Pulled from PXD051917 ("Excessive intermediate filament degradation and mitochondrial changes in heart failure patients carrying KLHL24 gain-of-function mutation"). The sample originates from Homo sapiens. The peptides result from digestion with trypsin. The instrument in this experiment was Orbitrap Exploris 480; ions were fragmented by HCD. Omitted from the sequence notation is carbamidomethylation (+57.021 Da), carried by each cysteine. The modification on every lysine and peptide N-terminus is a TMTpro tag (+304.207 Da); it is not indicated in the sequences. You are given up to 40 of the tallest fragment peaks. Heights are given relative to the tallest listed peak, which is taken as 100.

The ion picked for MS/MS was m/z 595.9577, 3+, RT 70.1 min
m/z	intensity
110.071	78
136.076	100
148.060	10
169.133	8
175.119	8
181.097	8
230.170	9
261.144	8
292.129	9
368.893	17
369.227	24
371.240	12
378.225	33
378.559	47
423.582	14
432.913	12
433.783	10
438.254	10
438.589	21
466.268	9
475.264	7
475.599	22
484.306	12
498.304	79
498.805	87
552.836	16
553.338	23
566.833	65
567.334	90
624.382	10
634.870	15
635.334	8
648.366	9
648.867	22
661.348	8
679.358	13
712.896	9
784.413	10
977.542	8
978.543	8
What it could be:
  SEGTYCCGPVPVR: 90%
Modifications: only the fixed ones
Chemical formula: C69[13C]7H121N19[15N]2O24S2
Mass error: +0.1 ppm
Explained intensity: 17%
Bond coverage: 5 of 12
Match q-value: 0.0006
Source protein: Protein-glutamine gamma-glutamyltransferase 2 (TGM2, P21980)
Residues: 365-377
Species: Homo sapiens
Observed mass: 1784.851 Da
Explained peaks: 136.076 (imm Y) | 679.358 (b4) | 371.240 (y3) | 624.382 (y6) | 784.413 (y7) | 661.348 (b4-H2O) | 175.119 (y1)